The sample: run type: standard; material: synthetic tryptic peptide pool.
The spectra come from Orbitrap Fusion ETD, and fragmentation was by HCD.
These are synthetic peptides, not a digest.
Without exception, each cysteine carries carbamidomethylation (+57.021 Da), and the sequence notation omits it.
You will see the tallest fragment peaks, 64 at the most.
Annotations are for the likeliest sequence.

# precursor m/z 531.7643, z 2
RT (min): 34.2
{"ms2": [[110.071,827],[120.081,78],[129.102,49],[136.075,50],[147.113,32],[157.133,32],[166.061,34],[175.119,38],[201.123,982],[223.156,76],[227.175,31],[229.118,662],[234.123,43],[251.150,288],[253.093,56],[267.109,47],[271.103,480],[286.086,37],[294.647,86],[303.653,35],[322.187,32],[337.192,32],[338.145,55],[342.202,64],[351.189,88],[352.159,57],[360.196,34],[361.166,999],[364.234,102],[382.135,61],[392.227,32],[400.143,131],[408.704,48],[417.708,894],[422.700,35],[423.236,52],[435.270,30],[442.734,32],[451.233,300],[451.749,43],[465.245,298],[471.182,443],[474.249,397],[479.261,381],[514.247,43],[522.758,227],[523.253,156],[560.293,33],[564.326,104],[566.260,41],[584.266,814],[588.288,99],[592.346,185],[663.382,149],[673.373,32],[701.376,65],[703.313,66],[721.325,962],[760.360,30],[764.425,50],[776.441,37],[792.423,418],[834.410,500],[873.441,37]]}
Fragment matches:
271.103: y2
400.143: y3
471.182: y4
584.266: y5
721.325: y6
361.166: y6^2+
834.410: y7
417.708: y7^2+
474.249: y8^2+
229.118: b2
342.202: b3
479.261: b4
592.346: b5
663.382: b6
792.423: b7
465.245: b8^2+
253.093: y2-H2O
382.135: y3-H2O
566.260: y5-H2O
703.313: y6-H2O
352.159: y6-H2O^2+
408.704: y7-H2O^2+
201.123: a2
764.425: a7
522.758: precursor-H2O^2+
523.253: precursor-NH3^2+
223.156: int LH-CO
227.175: int IL
251.150: int LH
267.109: int EH
322.187: int HLA
338.145: int AEH
364.234: int ILH
435.270: int LHLA
451.233: int HLAE
110.071: imm. H
ID: DILHLAEHD (99%)
Modified residues: none
Matched intensity: 89%
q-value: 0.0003
Measured neutral mass: 1061.514 Da
Specificity: one end was not made by the enzyme
Residues the ladder does not order: none